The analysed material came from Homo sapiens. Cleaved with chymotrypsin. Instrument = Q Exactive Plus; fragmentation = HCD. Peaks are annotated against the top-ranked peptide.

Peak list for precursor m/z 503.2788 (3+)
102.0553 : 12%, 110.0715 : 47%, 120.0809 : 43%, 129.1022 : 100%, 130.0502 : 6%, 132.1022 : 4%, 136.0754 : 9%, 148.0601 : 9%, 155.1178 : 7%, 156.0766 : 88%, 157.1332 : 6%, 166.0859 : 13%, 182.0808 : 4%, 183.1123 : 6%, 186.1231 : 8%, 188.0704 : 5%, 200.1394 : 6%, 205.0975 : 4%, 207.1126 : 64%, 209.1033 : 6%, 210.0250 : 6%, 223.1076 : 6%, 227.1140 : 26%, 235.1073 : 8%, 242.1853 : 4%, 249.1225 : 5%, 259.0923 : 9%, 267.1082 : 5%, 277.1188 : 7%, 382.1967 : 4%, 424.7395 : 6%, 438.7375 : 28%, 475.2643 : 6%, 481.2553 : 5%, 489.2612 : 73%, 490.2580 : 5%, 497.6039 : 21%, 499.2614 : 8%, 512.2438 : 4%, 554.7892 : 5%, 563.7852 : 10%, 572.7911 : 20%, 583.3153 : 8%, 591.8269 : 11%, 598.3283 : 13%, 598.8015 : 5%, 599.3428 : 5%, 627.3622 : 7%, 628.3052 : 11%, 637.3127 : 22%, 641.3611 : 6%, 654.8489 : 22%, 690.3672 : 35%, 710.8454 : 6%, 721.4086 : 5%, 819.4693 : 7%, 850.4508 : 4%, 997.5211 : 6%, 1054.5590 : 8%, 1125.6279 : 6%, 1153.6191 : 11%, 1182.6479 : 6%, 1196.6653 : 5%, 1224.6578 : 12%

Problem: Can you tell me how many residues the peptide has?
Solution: The peptide has 14 residues.

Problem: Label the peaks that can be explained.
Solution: 156.0766 -> y1, 227.1140 -> y2, 512.2438 -> y5, 654.8489 -> y12++, 690.3672 -> y13++, 200.1394 -> b2, 1125.6279 -> b10, 1182.6479 -> b11, 591.8269 -> b11++, 641.3611 -> b12++, 209.1033 -> y2-H2O, 183.1123 -> b2-NH3, 583.3153 -> b11-NH3++, 497.6039 -> precursor-NH3+++, 102.0553 -> E immonium, 110.0715 -> H immonium

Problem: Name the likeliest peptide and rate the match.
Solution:
* KALERLEGVEGVAH, probability 99%

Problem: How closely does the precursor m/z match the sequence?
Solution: Expected m/z 503.2791; deviation -0.6 ppm.

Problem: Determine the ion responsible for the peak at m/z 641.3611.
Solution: The signal at m/z 641.3611 is annotated b12++: the first 12 residues (KALERLEGVEGV), charge 2+.